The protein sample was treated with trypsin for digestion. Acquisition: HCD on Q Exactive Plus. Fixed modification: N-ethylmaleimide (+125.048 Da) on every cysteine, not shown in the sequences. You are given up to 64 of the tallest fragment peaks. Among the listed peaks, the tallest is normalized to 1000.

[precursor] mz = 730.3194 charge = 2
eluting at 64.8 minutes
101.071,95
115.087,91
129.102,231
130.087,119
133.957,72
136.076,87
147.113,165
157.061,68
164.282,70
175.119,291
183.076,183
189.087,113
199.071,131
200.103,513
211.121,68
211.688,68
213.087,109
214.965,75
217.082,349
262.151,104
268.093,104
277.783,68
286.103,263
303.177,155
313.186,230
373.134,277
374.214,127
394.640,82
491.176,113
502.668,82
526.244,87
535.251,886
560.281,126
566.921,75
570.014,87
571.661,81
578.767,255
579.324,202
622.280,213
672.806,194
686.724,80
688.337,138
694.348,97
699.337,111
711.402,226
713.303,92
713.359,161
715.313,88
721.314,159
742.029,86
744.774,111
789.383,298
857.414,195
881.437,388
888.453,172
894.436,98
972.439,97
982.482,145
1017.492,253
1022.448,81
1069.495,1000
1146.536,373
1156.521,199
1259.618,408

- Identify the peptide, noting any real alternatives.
  DTSSPDYDERFK
Reliability: very strong
Lower-ranked matches: none

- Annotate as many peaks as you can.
  y1-H2O at 129.10, y1-NH3 at 130.09, imm. Y at 136.08, y1 at 147.11, a2 at 189.09, b2-H2O at 199.07, int. PD at 213.09, b2 at 217.08, b3-H2O at 286.10, b4-H2O at 373.13, int. PDYD at 491.18, y8-H2O++ at 526.24, y8++ at 535.25, y9++ at 578.77, y4 at 579.32, y10++ at 622.28, y11++ at 672.81, y5 at 694.35, p-H2O++ at 721.31, y6 at 857.41, y7 at 972.44, y8 at 1069.50, y9 at 1156.52

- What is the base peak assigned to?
  The annotation at m/z 1069.495 is y8, which stands for the last 8 residues (PDYDERFK), charge 1+.

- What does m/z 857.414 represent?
  m/z 857.414 is labelled y6, which refers to the last 6 residues (YDERFK), charge 1+.